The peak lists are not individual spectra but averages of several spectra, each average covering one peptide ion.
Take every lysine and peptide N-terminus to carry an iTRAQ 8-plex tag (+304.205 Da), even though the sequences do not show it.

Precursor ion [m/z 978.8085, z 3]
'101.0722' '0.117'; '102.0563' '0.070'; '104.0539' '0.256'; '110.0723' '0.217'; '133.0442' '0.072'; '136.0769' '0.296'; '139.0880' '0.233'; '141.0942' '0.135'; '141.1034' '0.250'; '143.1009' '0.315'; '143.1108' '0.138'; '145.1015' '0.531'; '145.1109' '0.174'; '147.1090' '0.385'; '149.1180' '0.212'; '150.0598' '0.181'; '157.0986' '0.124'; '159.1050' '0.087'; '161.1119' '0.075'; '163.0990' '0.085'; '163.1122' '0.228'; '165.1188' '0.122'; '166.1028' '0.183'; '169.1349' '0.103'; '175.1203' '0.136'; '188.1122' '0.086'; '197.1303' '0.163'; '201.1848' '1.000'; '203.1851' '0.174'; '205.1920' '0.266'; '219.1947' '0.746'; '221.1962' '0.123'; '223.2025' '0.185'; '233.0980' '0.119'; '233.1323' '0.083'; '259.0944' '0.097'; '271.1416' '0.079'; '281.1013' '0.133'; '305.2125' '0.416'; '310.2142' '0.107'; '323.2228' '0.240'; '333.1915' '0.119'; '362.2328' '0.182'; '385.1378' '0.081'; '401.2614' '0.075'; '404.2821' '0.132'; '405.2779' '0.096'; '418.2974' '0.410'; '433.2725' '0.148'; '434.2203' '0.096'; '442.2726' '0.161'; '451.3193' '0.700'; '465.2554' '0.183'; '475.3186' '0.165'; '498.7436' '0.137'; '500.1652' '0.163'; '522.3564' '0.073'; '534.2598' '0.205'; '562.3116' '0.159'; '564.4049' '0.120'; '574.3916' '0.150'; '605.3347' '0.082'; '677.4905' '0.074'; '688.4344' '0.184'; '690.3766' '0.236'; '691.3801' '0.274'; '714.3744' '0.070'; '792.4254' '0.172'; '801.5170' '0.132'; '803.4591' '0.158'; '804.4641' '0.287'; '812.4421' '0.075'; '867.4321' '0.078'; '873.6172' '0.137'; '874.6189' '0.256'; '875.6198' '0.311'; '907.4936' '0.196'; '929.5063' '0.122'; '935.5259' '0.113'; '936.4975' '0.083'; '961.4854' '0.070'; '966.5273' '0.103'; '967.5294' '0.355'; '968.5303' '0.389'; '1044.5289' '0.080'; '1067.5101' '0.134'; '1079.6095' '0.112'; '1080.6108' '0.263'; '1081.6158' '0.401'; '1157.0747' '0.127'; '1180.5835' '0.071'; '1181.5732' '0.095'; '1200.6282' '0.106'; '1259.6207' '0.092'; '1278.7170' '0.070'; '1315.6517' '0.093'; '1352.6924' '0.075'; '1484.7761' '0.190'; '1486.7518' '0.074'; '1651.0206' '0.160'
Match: HYFDEALSGGKPGDDDVIEMM
Match probability: 90%
Calculated monoisotopic mass: 2933.4037 Da
Order not fixed by the main ion series: F3-D4, S8-K11, P12-D16, V17-E19
Annotated peaks: 102.0563 = immonium E, 104.0539 = immonium M, 110.0723 = immonium H, 136.0769 = immonium Y, 150.0598 = y1+, 281.1013 = y2+, 305.2125 = whole tag, 434.2203 = b4++, 442.2726 = b1+, 498.7436 = b5++, 534.2598 = b6++, 605.3347 = b2+, 867.4321 = b4+, 907.4936 = b11++, 1067.5101 = b6+, 1157.0747 = b16++, 1180.5835 = b7+, 1181.5732 = b7+ iso1

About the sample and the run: The sample was taken from Escherichia coli. Frag. method: HCD.